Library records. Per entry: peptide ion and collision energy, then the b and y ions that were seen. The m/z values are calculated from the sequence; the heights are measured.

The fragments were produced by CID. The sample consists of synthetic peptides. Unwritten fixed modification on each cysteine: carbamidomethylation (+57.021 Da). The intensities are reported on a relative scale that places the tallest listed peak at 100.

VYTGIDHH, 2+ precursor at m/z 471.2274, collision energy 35
156.077; 4.7% (y1)
263.139; 34.9% (b2)
293.136; 7.0% (y2)
340.162; 16.3% (y6^2+)
364.187; 11.6% (b3)
393.693; 4.7% (b7^2+)
408.163; 9.3% (y3)
421.208; 4.7% (b4)
421.693; 18.6% (y7^2+)
521.247; 4.7% (y4)
534.292; 4.7% (b5)
578.268; 25.6% (y5)
649.319; 2.3% (b6)
679.316; 100.0% (y6)
786.378; 4.7% (b7)
842.379; 4.7% (y7)

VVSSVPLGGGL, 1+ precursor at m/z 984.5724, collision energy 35
472.277; 2.0% (b5)
513.303; 100.0% (y6)
612.372; 4.0% (y7)
682.413; 2.0% (b7)
699.404; 2.0% (y8)
739.435; 2.0% (b8)
786.436; 8.0% (y9)
796.456; 2.0% (b9)
853.478; 4.0% (b10)

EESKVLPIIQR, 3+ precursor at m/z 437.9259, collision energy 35
208.634; 6.0% (y3^2+)
303.178; 10.0% (y2)
313.703; 100.0% (y5^2+)
343.690; 3.0% (b6^2+)
370.245; 3.0% (y6^2+)
392.216; 1.0% (b7^2+)
416.262; 35.0% (y3)
419.779; 3.0% (y7^2+)
527.343; 3.0% (y9^2+)
529.346; 8.0% (y4)
626.398; 65.0% (y5)
686.372; 3.0% (b6)

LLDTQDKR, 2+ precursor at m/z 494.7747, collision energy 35
175.119; 27.3% (y1)
227.175; 18.2% (b2)
303.214; 100.0% (y2)
324.177; 6.1% (y5^2+)
342.202; 6.1% (b3)
381.691; 42.4% (y6^2+)
407.719; 3.0% (b7^2+)
418.241; 12.1% (y3)
438.233; 33.3% (y7^2+)
443.250; 15.1% (b4)
546.299; 12.1% (y4)
571.309; 9.1% (b5)
647.347; 24.2% (y5)
686.336; 63.6% (b6)
762.374; 75.8% (y6)
814.430; 9.1% (b7)
875.458; 6.1% (y7)